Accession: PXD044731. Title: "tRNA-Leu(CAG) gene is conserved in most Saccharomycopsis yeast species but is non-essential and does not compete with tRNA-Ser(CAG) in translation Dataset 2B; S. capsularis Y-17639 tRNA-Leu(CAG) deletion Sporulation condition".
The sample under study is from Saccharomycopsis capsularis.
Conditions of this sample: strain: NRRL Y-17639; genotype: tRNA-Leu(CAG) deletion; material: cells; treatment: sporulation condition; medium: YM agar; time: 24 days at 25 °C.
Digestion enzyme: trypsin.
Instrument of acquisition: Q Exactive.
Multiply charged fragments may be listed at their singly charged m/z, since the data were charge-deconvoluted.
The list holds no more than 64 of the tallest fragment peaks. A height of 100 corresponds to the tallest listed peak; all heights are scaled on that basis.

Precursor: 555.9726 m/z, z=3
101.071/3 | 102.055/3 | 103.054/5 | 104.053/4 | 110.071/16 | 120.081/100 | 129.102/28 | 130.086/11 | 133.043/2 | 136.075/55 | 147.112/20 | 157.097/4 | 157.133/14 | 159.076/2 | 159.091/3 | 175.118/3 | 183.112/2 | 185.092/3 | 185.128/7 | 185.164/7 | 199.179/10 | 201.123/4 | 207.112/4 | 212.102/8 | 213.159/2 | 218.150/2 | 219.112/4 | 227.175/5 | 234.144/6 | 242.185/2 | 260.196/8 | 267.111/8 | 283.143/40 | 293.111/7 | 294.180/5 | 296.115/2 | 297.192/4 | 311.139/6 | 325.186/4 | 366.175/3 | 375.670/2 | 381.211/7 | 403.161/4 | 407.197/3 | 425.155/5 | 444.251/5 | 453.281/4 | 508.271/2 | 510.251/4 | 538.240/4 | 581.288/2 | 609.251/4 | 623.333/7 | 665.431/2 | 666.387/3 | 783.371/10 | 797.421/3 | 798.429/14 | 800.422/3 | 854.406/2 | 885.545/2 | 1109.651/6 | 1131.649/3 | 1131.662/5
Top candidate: VLKPGGIFAC(+57.02)LEFSK (99%)
PTMs: carbamidomethylation on C10
Backbone bonds with an ion: 9 of 14
Measured neutral mass: 1664.896 Da
Ions assigned:
  102.06 Imm-E
  120.08 Imm-F
  129.10 y1-H2O
  130.09 y1-NH3
  133.04 Imm-C(cam)
  147.11 y1
  185.16 a2
  212.10 int PGG
  213.16 b2
  234.14 y2
  325.19 int PGGI
  381.21 y3
  403.16 int C(+57.02)LE
  510.25 y4
  623.33 y5
  665.43 b7
  783.37 y6
  854.41 y7